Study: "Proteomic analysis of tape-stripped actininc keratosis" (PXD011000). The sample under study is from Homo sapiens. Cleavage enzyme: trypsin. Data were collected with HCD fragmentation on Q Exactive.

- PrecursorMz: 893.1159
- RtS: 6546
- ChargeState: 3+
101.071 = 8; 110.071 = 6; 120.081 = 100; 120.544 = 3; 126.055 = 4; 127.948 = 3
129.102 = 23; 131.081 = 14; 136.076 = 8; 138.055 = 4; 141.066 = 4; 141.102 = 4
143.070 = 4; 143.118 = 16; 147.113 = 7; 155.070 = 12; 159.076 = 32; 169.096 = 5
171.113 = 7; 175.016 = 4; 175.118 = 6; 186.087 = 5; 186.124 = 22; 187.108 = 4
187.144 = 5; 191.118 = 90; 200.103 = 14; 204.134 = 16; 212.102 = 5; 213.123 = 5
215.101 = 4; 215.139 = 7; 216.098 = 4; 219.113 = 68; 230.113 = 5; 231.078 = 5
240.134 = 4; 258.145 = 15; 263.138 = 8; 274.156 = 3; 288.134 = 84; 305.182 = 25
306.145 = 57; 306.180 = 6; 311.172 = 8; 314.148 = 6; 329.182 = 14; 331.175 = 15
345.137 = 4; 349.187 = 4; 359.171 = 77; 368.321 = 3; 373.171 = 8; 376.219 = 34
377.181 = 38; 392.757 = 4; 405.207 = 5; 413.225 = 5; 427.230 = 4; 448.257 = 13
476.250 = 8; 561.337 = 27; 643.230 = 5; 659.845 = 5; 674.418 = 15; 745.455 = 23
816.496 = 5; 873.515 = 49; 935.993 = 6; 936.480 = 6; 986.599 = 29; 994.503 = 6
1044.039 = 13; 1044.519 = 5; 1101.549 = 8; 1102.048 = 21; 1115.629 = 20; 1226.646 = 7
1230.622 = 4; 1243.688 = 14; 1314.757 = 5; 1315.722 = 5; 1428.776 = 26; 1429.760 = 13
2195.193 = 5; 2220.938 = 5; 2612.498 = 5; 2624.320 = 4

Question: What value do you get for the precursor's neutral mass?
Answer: 2676.326 Da, where the mass equals 3 times (m/z − 1.00728).

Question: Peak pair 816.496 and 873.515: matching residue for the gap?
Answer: The step is 57.019; glycine (G) has residue mass 57.021 and matches it.

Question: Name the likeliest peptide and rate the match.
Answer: AFSAVDTDGNGTINAQELGAALK[Carbamidomethyl]ATGK
Chance of being right: 90%

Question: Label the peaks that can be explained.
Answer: y1 at 147.113, y2 at 204.134, y3 at 305.182, y4 at 376.219, y5 at 561.337, y6 at 674.418, y7 at 745.455, y8 at 816.496, y9 at 873.515, y10 at 986.599, y14 at 1428.776, y21^2+ at 1044.039, y22^2+ at 1101.549, b2 at 219.113, b3 at 306.145, b4 at 377.181, b5 at 476.250, y1-H2O at 129.102, y2-H2O at 186.124, y2-NH3 at 187.108, b3-H2O at 288.134, b4-H2O at 359.171, a2 at 191.118, a4 at 349.187, a5 at 448.257, int. SA-CO at 131.081, int. SA-H2O at 141.066, int. AV-CO at 143.118, int. SA at 159.076, int. AV at 171.113, int. NA at 186.087, int. TI-CO at 187.144, int. AQ at 200.103, int. ATG-H2O at 212.102, int. VD at 215.101, int. TI at 215.139, int. ATG at 230.113, int. SAV-H2O at 240.134, int. SAV at 258.145, int. TIN-H2O at 311.172, int. NAQ at 314.148, int. TIN at 329.182, int. SAVD at 373.171, int. INAQ at 427.230, immonium Q at 101.071, immonium F at 120.081, y22^2+ 13C at 1102.048

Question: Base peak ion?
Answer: Peak m/z 120.081 -> immonium F: the immonium ion of phenylalanine.

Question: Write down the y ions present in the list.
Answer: y1, y2, y3, y4, y5, y6, y7, y8, y9, y10, y14, y21 and y22.

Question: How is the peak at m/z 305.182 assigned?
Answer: The signal at m/z 305.182 corresponds to y3, namely the last 3 residues (TGK), charge 1+.